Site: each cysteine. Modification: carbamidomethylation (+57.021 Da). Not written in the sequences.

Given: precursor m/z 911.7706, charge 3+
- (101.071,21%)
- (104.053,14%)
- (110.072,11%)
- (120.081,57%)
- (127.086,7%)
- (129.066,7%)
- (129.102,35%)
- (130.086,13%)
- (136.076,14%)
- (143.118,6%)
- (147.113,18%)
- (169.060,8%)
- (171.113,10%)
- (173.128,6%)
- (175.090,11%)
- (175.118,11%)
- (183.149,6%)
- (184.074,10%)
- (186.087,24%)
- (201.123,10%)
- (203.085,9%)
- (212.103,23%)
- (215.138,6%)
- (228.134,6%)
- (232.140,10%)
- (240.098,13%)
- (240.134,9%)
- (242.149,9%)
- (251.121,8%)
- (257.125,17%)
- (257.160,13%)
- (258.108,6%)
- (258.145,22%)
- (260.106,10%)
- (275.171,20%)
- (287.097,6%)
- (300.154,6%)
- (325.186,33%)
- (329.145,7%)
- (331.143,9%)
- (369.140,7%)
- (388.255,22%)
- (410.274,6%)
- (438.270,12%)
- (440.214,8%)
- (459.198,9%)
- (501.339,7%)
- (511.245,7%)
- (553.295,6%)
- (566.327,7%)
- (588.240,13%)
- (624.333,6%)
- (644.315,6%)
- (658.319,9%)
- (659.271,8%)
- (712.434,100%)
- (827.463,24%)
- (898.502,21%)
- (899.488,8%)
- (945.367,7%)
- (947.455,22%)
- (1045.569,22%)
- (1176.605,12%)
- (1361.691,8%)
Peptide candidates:
  AMQQEAGGGDLSGGIGQMFADPNLIQK, 0.99
Formula: C115H185N33O40S2
Calculated mass: 2732.2898 Da
Precursor error: +0.1 ppm
Matched intensity: 80%
Cleavages seen: 16 of 26
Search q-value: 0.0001
Species: Neurospora crassa
Measured neutral mass: 2732.290 Da
Peak labels:
- (101.071,21%) <Imm-Q>
- (104.053,14%) <Imm-M>
- (110.072,11%) <?>
- (120.081,57%) <Imm-F>
- (127.086,7%) <?>
- (129.066,7%) <internal AG>
- (129.102,35%) <y1-H2O>
- (130.086,13%) <y1-NH3>
- (136.076,14%) <?>
- (143.118,6%) <internal GI-CO>
- (147.113,18%) <y1>
- (169.060,8%) <?>
- (171.113,10%) <internal GI>
- (173.128,6%) <internal LS-CO>
- (175.090,11%) <a2>
- (175.118,11%) <?>
- (183.149,6%) <?>
- (184.074,10%) <?>
- (186.087,24%) <internal GQ>
- (201.123,10%) <internal LS>
- (203.085,9%) <b2>
- (212.103,23%) <internal PN>
- (215.138,6%) <?>
- (228.134,6%) <internal NL>
- (232.140,10%) <?>
- (240.098,13%) <internal QE-H2O>
- (240.134,9%) <?>
- (242.149,9%) <internal IQ>
- (251.121,8%) <?>
- (257.125,17%) <internal QQ>
- (257.160,13%) <y2-H2O>
- (258.108,6%) <internal QE>
- (258.145,22%) <y2-NH3>
- (260.106,10%) <internal MQ>
- (275.171,20%) <y2>
- (287.097,6%) <internal GGGD>
- (300.154,6%) <?>
- (325.186,33%) <internal PNL>
- (329.145,7%) <internal QEA>
- (331.143,9%) <b3>
- (369.140,7%) <?>
- (388.255,22%) <y3>
- (410.274,6%) <?>
- (438.270,12%) <internal PNLI>
- (440.214,8%) <internal DPNL>
- (459.198,9%) <b4>
- (501.339,7%) <y4>
- (511.245,7%) <?>
- (553.295,6%) <?>
- (566.327,7%) <internal PNLIQ>
- (588.240,13%) <b5>
- (624.333,6%) <?>
- (644.315,6%) <y11-NH3²⁺>
- (658.319,9%) <?>
- (659.271,8%) <b6>
- (712.434,100%) <y6>
- (827.463,24%) <y7>
- (898.502,21%) <y8>
- (899.488,8%) <?>
- (945.367,7%) <b10>
- (947.455,22%) <?>
- (1045.569,22%) <y9>
- (1176.605,12%) <y10>
- (1361.691,8%) <y12>

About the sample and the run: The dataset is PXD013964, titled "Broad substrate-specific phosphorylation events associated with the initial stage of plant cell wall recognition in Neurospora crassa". In terms of species, the sample is from Neurospora crassa. Recorded for this sample: strain: FGSC 2489; genotype: wild type; medium: Vogel's salts, pre-grown on 2% sucrose; treatment: glucomannodextrins; dose: 2 mM; time: 2 minute. Enzyme used for proteolysis: trypsin. Data were collected on Q Exactive.